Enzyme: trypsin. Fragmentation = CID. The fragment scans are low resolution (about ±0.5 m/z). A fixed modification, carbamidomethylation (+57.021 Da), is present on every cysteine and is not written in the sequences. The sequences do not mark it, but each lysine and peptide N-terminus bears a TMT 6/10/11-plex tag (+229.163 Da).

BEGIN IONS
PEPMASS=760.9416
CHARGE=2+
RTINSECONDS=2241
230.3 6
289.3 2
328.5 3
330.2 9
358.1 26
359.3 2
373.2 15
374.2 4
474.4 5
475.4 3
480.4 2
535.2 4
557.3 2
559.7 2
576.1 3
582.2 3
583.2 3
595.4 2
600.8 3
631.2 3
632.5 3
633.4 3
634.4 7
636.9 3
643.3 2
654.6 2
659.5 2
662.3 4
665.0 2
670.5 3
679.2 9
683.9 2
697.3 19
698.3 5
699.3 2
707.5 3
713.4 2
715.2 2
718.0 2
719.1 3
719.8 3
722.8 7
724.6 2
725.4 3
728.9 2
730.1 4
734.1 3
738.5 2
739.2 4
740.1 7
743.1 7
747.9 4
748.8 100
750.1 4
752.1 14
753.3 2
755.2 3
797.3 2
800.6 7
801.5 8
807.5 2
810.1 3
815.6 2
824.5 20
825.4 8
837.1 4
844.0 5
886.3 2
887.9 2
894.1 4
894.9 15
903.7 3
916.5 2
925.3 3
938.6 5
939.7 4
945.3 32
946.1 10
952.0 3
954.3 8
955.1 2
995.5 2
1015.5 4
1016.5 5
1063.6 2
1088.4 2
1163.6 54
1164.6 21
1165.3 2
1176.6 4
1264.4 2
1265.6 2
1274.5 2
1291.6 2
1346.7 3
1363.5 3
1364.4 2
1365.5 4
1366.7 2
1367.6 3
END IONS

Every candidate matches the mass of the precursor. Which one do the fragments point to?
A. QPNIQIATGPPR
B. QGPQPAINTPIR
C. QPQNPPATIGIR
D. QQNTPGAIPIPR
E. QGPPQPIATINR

It's C: QPQNPPATIGIR. Matching the b and y ions to the spectrum gives 5 for A, 6 for B, 11 for C, 6 for D and 5 for E.

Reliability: 0.98
What each peak is:
y11 1163.6
b1 358.1
y11 iso1 1164.6
y8 824.5
b4 697.3
parent-18(2+) 752.1
a1 330.2
b4-18 679.2
y8 iso1 825.4
y9 938.6
b4 iso1 698.3
b9 1176.6
b11 1346.7
b8 1063.6
y8-17 807.5
b1 iso1 359.3